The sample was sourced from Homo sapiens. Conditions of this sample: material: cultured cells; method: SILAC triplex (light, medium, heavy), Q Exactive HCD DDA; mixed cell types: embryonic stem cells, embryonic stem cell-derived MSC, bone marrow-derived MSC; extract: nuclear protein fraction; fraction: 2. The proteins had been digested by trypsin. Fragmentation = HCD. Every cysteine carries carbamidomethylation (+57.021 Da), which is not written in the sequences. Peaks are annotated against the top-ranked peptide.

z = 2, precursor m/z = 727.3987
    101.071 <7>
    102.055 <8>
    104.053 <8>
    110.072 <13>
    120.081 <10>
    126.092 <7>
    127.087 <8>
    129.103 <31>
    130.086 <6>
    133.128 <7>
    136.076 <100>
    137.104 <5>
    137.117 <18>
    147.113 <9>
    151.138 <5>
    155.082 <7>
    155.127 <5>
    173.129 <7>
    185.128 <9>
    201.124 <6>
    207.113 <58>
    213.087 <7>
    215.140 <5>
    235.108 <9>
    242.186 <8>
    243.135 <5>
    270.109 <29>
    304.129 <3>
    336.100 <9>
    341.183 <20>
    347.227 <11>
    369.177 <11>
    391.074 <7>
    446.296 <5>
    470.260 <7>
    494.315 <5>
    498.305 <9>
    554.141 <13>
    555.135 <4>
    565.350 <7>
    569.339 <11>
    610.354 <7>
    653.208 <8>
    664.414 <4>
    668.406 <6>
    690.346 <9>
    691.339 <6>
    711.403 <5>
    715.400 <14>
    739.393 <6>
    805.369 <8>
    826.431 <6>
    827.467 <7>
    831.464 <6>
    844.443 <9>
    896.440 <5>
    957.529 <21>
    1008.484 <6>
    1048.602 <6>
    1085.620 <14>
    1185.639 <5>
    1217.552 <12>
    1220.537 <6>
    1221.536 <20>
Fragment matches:
102.055,immonium E
127.087,a2
129.103,y1-H2O
130.086,y1-NH3
147.113,y1
155.082,b2
242.186,y2-H2O
270.109,b3
341.183,a4
347.227,y3
369.177,b4
446.296,y4
470.260,y9-H2O^2+
610.354,b6
711.403,a7
715.400,y7
739.393,b7
826.431,y8-H2O
844.443,y8
957.529,y9
1085.620,y10
ID: GPDVKLEGPDVSLK
Probability correct: 99%
Molecular formula: C64H108N16O22
Precursor error: +0.3 ppm
Matched intensity: 34%
Protein match: Neuroblast differentiation-associated protein AHNAK (AHNAK, Q09666)
Location: 5268-5281
Species: Homo sapiens
Order not shown by the fragments: G1-P2, G8-D10, S12-L13